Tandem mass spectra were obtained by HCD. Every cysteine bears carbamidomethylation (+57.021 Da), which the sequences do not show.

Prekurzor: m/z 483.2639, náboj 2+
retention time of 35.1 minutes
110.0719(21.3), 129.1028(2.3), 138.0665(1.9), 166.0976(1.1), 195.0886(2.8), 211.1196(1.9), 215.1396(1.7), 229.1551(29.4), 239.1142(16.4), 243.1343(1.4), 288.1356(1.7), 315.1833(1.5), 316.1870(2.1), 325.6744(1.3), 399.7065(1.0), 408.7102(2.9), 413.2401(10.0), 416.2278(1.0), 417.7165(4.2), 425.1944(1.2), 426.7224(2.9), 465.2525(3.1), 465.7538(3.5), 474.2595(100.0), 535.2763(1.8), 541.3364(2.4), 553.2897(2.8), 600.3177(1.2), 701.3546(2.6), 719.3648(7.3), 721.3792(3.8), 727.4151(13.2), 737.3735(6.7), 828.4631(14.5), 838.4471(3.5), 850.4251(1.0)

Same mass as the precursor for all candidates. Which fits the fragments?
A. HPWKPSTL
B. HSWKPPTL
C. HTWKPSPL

HTWKPSPL (C).

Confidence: 99%
Ions assigned: imm H 110.0719 | a2 211.1196 | y2 229.1551 | b2 239.1142 | TW internal 288.1356 | WK internal 315.1833 | y3 316.1870 | b5²⁺ 325.6744 | b7-H2O²⁺ 408.7102 | y4 413.2401 | TWK internal 416.2278 | b7²⁺ 417.7165 | b3 425.1944 | prec-H2O²⁺ 474.2595 | b4-H2O 535.2763 | y5 541.3364 | b4 553.2897 | b6-H2O 719.3648 | y6 727.4151 | b6 737.3735 | y7 828.4631